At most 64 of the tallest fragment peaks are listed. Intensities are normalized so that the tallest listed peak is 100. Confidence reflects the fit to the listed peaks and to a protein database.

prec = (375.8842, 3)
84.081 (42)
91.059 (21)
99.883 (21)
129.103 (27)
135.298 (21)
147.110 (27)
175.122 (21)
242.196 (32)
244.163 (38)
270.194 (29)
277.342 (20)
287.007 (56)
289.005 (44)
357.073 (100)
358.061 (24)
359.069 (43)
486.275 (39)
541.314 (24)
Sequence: RLPSSVNQPK [99%]
Modified residues: none; Monoisotopic mass: 1124.6302 Da; Explained intensity: 44%; Bonds covered: 5 of 9; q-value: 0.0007; Species: Streptococcus pneumoniae
Peak labels: 147.110 (y1), 244.163 (y2), 486.275 (y4), 270.194 (b2), 541.314 (b5), 129.103 (y1-H2O), 175.122 (b3-H2O 2+), 242.196 (a2), 84.081 (Imm-K-NH3)

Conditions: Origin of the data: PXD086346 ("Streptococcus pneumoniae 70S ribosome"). Derived from Streptococcus pneumoniae TIGR4. The study checks for ribosomal protein bL27 and its N-terminal processing in purified 70S ribosomes of Streptococcus pneumoniae. Ribosomes from wild-type TIGR4 are compared with those from a TIGR4 mutant lacking the Prp protease, one run each. Sample conditions: strain: TIGR4; material: purified 70S ribosome; extract: in-gel trypsin digest, three gel slices. Enzymatic digestion was performed using trypsin. Instrument for these spectra: Q Exactive HF.